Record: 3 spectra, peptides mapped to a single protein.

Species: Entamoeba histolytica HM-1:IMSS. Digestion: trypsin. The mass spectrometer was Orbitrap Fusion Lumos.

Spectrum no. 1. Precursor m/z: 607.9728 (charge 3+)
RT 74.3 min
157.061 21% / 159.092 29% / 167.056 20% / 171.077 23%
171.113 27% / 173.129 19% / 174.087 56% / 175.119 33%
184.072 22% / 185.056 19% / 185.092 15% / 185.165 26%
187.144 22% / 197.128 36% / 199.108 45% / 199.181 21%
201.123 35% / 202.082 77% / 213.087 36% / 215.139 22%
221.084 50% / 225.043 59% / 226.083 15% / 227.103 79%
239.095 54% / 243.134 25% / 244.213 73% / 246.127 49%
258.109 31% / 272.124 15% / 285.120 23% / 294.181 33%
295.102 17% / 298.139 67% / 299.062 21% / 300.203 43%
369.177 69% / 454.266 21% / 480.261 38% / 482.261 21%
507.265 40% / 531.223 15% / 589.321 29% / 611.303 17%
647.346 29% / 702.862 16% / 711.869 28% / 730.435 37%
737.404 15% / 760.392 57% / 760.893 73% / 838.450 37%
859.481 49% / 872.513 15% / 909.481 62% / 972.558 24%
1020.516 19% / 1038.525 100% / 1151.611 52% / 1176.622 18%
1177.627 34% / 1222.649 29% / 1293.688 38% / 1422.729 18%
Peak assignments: y2+ 294.181, y3+ 480.261, y5+ 737.404, y6+ 838.450, y7+ 909.481, y8+ 1038.525, y9+ 1151.611, y10+ 1222.649, y11+ 1293.688, y11++ 647.346, y12+ 1422.729, y12++ 711.869, y13++ 760.392, y13+++ 507.265, b2+ 202.082, y8-H2O+ 1020.516, y12-H2O++ 702.862, b2-H2O+ 184.072, b2-NH3+ 185.056, b3-H2O+ 285.120, a2+ 174.087, internal EAA 272.124, internal PEA 298.139, internal PEAA 369.177, internal PEAAI 482.261, internal PEAAIE 611.303, immonium W 159.092, y13++ isotope 760.893
Suggested sequence: NSTPEAAIEATEKWFK
Chance of being right: 99%

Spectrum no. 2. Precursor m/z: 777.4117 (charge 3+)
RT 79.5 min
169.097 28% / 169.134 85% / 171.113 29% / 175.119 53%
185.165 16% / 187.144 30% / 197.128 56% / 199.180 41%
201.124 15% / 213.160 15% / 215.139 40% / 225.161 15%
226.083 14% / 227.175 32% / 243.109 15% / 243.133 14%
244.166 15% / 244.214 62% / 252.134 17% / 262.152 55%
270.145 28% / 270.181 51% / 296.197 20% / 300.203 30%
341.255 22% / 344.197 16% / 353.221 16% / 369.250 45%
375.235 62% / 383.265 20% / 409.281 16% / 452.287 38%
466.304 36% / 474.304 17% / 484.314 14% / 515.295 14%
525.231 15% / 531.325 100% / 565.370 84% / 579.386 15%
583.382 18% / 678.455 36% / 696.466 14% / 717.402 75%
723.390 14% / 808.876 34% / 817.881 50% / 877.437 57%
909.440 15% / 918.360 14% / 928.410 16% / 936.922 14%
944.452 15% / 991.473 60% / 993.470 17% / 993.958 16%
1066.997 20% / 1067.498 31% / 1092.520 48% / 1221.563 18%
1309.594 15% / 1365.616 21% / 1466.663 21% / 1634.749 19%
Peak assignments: y1+ 175.119, y2+ 262.152, y3+ 375.235, y4+ 474.304, y5+ 531.325, y6+ 717.402, y7+ 877.437, y8+ 991.473, y9+ 1092.520, y10+ 1221.563, y12+ 1365.616, y13+ 1466.663, y15+ 1634.749, y15++ 817.881, b2+ 171.113, b3+ 270.181, b4+ 369.250, b6+ 583.382, b7+ 696.466, y15-H2O++ 808.876, b6-H2O+ 565.370, b7-H2O+ 678.455, a4+ 341.255, internal PA 169.097, internal VL-CO 185.165, internal LT-CO 187.144, internal LT-H2O 197.128, internal IS 201.124, internal VL 213.160, internal LT 215.139, internal PAT-H2O 252.134, internal PAT 270.145
Suggested sequence: IGVVLTIPATGSETNC[+57.0215]WGVISR
Chance of being right: 99%

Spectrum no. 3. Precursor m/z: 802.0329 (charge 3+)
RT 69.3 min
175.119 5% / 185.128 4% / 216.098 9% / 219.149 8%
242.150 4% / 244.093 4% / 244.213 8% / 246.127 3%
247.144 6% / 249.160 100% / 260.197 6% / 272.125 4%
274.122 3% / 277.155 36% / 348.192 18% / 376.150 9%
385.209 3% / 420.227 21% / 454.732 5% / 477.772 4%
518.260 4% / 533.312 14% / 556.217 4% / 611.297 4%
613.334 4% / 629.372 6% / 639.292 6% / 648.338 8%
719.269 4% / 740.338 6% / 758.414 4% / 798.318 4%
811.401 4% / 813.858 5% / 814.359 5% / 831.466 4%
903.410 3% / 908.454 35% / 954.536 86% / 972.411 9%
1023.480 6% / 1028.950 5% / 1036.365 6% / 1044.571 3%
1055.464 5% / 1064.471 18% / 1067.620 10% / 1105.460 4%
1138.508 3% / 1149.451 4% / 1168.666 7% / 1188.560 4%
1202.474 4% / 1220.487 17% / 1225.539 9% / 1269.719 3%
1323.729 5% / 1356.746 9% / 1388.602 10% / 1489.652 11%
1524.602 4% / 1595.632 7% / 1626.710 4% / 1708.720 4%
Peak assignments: y2+ 260.197, y3+ 420.227, y4+ 533.312, y5+ 648.338, y6+ 811.401, y7+ 908.454, y7++ 454.732, y8+ 1023.480, y9+ 1138.508, y10+ 1225.539, y11+ 1388.602, y12+ 1489.652, y13+ 1626.710, y13++ 813.858, y16++ 972.411, y17++ 1028.950, y18++ 1064.471, b2+ 277.155, b3+ 348.192, y18-H2O++ 1055.464, a2+ 249.160, internal IA 185.128, internal ALG 242.150, internal IC[+57.0215]-CO 246.127, internal IC[+57.0215] 274.122, internal DPY 376.150, y13++ isotope 814.359
Suggested sequence: YIALGMEHTYSDDPYDIC[+57.0215]LK
Chance of being right: 99%
Likely co-fragmented peptide: VFSTTLPVEGGNLIR, charge 2, m/z 801.95; its peaks: y1+ 175.119, b2+ 247.144, y6+ 629.372, y7+ 758.414, y9+ 954.536, y10+ 1067.620, y11+ 1168.666, y12+ 1269.719, y13+ 1356.746

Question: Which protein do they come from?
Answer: NADP-dependent alcohol dehydrogenase 3 (ADH3, Q24857).

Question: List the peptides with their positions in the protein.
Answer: YIALGMEHTYSDDPYDICLK (105-124), IGVVLTIPATGSETNCWGVISR (137-158), NSTPEAAIEATEKWFK (320-335).

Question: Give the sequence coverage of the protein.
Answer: The peptides cover 58 of the 384 residues, i.e. 15%.